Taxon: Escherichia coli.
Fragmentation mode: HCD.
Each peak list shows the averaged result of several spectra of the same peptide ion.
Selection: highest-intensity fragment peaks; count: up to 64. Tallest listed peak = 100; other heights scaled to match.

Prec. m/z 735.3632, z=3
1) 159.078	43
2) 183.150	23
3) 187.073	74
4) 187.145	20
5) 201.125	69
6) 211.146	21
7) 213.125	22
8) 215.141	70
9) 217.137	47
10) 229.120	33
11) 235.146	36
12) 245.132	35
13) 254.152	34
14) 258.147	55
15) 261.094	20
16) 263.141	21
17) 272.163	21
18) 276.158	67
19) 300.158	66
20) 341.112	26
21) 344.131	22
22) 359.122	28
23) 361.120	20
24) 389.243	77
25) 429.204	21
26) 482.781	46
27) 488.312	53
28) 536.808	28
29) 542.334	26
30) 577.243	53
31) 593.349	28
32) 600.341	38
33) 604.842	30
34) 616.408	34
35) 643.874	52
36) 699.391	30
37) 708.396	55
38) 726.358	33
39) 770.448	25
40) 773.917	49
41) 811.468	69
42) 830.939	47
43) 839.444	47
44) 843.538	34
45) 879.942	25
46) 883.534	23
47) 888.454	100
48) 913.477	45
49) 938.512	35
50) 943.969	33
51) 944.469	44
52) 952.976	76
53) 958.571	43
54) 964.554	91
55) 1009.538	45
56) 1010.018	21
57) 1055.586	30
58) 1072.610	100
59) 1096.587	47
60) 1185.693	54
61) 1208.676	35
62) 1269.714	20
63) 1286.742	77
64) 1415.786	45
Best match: ADLEDNMETLNDNLKVIEK
Reliability: 0.99
Runners-up: none
Elemental formula: C92H154N24O36S
Calculated mass: 2203.0678 Da
Share of listed intensity explained: 65%
Cleavages seen: 15 of 18
Residues the ladder does not order: A1-D2, N13-L14, E18-K19
Explained peaks: {"159.078": "a(2)", "187.073": "b(2)", "187.145": "TL-CO internal", "201.125": "DL-CO internal", "215.141": "TL internal", "229.120": "DL internal", "258.147": "y(2)-H2O", "261.094": "ME internal", "272.163": "a(3)", "276.158": "y(2)", "300.158": "b(3)", "341.112": "EDN-H2O internal", "359.122": "EDN internal", "361.120": "DNM internal", "389.243": "y(3)", "429.204": "b(4)", "488.312": "y(4)", "536.808": "y(9)^2+", "593.349": "y(10)^2+", "616.408": "y(5)", "643.874": "y(11)^2+", "699.391": "y(12)-H2O^2+", "708.396": "y(12)^2+", "773.917": "y(13)^2+", "830.939": "y(14)^2+", "843.538": "y(7)", "879.942": "y(15)-NH3^2+", "888.454": "y(15)^2+", "943.969": "y(16)-H2O^2+", "944.469": "y(16)-NH3^2+", "952.976": "y(16)^2+", "958.571": "y(8)", "1055.586": "y(9)-NH3", "1072.610": "y(9)", "1185.693": "y(10)", "1269.714": "y(11)-NH3", "1286.742": "y(11)", "1415.786": "y(12)"}